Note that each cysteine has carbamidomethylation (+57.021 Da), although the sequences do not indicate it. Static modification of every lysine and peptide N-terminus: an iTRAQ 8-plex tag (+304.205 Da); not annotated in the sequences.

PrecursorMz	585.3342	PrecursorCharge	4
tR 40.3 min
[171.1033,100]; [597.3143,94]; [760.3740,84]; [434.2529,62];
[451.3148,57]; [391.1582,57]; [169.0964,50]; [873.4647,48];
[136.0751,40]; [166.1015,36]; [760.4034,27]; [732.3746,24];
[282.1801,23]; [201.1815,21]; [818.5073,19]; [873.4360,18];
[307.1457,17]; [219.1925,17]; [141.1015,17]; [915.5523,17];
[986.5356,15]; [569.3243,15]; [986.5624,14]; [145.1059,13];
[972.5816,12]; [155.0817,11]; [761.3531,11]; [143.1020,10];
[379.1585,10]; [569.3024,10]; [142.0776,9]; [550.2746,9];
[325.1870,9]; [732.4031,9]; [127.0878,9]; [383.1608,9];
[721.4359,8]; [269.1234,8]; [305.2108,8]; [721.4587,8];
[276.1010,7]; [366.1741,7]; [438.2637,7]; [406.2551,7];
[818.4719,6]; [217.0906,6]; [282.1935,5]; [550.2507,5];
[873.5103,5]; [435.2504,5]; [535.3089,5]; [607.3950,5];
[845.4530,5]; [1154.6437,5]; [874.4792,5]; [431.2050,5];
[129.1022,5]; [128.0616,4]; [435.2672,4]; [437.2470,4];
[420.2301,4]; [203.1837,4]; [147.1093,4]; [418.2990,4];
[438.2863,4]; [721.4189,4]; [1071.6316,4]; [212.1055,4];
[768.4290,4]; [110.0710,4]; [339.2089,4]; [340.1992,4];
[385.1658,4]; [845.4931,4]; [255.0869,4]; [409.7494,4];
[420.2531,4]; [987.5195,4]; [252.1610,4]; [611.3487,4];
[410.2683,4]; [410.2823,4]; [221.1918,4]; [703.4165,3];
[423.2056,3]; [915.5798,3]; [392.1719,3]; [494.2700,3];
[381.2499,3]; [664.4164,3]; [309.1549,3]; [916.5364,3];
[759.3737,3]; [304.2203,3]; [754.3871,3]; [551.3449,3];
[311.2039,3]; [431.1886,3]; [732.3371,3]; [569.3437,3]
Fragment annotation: 451.3148 y(1) +K | 607.3950 y(3) +GV | 664.4164 y(4) +G | 721.4587 y(5) +G | 818.5073 y(6) +P | 409.7494 y(6)++ | 915.5523 y(7) +P | 972.5816 y(8) +G | 1071.6316 y(9) +V | 434.2529 b(1) +E | 597.3143 b(2) +Y | 760.3740 b(3) +Y | 873.4647 b(4) +I | 986.5624 b(5) +L | 1154.6437 b(7) +PA | 406.2551 a(1) | 569.3243 a(2) | 732.3746 a(3) | 127.0878 GP-CO internal | 141.1015 PA-CO internal | 155.0817 GP internal | 169.0964 PA internal | 212.1055 PGG internal | 269.1234 PGGG internal | 282.1801 LPA internal | 309.1549 GPPG internal | 366.1741 PPGGG internal | 381.2499 PAIV internal | 438.2637 PAIVG internal | 136.0751 imm(Y) | 305.2108 whole tag | 435.2504 b(1) isotope | 874.4792 b(4) isotope
Top candidate: EYYILPAIVGPPGGGVK
Confidence: 99%
Modifications: only the fixed ones
Elemental formula: C97[13C]14H176N24[15N]2O28
Theoretical neutral mass: 2337.3558 Da
Explained intensity: 53%
Cleavages seen: 14 of 16
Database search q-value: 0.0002
Protein match: Uncharacterized protein (Ahy_B05g074262, A0A444YYD4)
Location: 35-51
Taxon: Arachis hypogaea
Residues whose order the peaks leave open: P6-A7, G15-V16

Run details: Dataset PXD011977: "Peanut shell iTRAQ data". Material from Arachis hypogaea was analysed. Conditions of this sample: run type: fraction series; material: shell; extract: high-pH reversed-phase peptide fraction; itraq channels: mixed treatment conditions. Protease: trypsin. Spectra from TripleTOF 5600.